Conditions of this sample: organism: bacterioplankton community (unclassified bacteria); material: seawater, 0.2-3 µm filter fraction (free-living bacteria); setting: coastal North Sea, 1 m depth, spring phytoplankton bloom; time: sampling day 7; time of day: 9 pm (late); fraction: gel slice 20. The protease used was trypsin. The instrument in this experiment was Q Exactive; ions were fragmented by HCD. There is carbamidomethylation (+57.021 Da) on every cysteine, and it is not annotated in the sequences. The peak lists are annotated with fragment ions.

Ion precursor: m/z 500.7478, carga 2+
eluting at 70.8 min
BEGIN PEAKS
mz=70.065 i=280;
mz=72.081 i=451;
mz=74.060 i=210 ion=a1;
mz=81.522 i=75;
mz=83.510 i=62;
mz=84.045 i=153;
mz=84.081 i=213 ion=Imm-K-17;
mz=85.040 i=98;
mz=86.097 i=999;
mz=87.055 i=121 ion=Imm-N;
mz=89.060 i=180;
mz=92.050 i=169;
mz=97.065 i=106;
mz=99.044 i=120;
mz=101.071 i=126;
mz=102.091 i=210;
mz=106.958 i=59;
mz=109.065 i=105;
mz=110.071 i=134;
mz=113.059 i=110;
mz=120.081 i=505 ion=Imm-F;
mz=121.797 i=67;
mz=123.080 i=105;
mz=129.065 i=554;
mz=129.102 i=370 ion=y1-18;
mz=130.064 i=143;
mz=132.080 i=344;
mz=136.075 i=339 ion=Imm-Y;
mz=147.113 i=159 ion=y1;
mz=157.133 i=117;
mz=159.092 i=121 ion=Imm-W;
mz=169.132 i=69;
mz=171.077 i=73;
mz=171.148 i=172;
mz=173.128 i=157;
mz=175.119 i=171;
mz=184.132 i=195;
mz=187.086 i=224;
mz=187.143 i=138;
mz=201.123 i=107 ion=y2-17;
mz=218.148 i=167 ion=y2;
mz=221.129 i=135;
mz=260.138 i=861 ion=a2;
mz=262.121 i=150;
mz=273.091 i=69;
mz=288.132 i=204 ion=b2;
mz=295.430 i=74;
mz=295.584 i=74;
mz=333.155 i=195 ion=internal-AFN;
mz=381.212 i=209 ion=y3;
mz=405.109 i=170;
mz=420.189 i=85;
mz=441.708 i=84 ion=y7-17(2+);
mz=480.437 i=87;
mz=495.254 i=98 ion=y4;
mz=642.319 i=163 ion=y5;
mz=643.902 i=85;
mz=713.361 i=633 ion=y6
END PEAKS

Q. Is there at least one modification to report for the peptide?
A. Nope.

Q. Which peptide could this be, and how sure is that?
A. TWAFNYAK, almost certain